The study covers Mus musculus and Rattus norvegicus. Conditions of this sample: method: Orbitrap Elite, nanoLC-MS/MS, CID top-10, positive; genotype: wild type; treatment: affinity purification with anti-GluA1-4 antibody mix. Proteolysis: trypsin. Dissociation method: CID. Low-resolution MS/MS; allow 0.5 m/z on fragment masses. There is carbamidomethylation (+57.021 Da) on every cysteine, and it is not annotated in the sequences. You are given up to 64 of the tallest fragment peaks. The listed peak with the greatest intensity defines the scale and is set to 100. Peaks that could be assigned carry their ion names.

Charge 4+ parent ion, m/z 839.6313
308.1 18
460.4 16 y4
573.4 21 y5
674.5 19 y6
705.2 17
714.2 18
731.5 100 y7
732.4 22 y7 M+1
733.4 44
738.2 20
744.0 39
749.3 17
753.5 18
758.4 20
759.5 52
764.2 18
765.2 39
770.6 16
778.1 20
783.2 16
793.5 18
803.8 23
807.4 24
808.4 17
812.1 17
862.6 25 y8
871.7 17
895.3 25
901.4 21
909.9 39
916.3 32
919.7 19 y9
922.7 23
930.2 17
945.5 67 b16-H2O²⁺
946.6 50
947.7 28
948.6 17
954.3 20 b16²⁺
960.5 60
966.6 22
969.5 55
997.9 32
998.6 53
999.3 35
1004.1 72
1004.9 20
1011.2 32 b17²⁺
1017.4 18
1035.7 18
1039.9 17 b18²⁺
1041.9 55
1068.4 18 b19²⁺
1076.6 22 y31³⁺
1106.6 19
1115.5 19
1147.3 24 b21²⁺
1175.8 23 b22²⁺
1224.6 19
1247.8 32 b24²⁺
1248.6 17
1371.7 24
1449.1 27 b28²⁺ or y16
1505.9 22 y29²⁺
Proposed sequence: ESESCDCLQGFQLTHS(+27.99)LGGGTGSGMGTLLISK
Probability correct: 40%
Alternatives: ESESCDCLQGFQLT(+27.99)HSLGGGTGSGMGTLLISK 20%; ESES(+27.99)CDCLQGFQLTHSLGGGTGSGMGTLLISK 10%; ES(+27.99)ESCDCLQGFQLTHSLGGGTGSGMGTLLISK 10%; other 20%
The peaks do not settle the modification site.
Precursor neutral mass: 3354.496 Da